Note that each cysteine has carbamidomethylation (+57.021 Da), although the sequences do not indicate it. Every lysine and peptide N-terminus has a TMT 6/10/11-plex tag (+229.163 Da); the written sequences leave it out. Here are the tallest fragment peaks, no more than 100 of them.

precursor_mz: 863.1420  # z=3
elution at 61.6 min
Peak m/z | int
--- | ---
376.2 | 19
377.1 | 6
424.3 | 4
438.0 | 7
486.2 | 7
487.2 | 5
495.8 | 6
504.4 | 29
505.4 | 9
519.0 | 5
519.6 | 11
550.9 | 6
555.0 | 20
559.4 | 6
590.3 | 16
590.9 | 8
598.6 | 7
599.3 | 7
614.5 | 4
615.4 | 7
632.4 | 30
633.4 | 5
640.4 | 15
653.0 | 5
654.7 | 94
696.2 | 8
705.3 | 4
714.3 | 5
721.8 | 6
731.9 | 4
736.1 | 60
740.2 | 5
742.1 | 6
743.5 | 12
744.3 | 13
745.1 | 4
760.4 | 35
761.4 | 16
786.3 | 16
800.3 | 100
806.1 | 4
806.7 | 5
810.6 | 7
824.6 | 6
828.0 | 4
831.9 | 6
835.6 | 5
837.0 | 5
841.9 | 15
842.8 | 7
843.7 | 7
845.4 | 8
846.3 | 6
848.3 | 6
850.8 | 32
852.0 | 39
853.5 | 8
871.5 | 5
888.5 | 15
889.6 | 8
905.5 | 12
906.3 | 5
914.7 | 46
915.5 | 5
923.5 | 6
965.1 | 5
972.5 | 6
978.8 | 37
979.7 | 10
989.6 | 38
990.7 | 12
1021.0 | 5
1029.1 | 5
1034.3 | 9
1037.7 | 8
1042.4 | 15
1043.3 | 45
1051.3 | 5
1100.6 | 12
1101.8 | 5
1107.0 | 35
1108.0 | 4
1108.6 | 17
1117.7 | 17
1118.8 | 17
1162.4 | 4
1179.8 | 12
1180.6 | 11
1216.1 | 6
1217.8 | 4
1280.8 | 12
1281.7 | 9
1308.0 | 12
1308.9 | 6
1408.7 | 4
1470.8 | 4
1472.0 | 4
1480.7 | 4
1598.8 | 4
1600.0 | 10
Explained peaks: 376.2 (y1+), 377.1 (y1+ isotope), 504.4 (y2+), 505.4 (y2+ isotope), 519.6 (b5++), 555.0 (b6++), 590.3 (b7++), 632.4 (y3+), 633.4 (y3+ isotope), 654.7 (b8++), 736.1 (b9++), 743.5 (y4-NH3+), 760.4 (y4+), 761.4 (y4+ isotope), 800.3 (b10++), 850.8 (b11++), 871.5 (y5-NH3+), 888.5 (y5+), 889.6 (y5+ isotope), 905.5 (b12-H2O++), 914.7 (b12++), 978.8 (b13++), 989.6 (y6+), 990.7 (y6+ isotope), 1037.7 (b5+), 1042.4 (b14++), 1100.6 (y7-NH3+), 1101.8 (y7-NH3+ isotope), 1107.0 (b15++), 1108.6 (b6+), 1117.7 (y7+), 1179.8 (b7+), 1180.6 (b7+ isotope), 1280.8 (y8+), 1281.7 (y8+ isotope), 1408.7 (y9+), 1470.8 (b9+), 1472.0 (b9+ isotope), 1598.8 (b10+)
Candidate sequences:
1. KASEYAAQYQTQQQQK (99%)
PTMs: only the fixed ones
Chemical formula: C105[13C]12H186N27[15N]3O35
Theoretical neutral mass: 2586.4011 Da
Precursor error: +1.2 ppm
Matched intensity: 63%
Cleavages seen: 11 of 15
From protein: Nicotinic receptor-associated protein 1 (PAPYR_5258, A0ABQ8UIB4)
Protein positions: 398-413
Observed mass: 2586.404 Da
Order taken from the database: K1-Y5

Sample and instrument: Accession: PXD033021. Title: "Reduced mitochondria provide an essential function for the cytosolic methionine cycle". The sample under study is from Paratrimastix pyriformis. The study maps the subcellular proteome of the free-living anaerobic flagellate Paratrimastix pyriformis, which has reduced mitochondria, using LOPIT. Differential centrifugation fractions were TMT-labelled, pooled into one multiplex and split into high-pH reversed-phase fractions, to assign proteins to organelles including those of one-carbon folate metabolism. The sample: material: cells; tmt channels: differential centrifugation subcellular fractions (LOPIT). Digestion: trypsin. Acquisition: CID on Orbitrap Fusion. Fragments were measured at unit resolution, so match them within 0.5 m/z.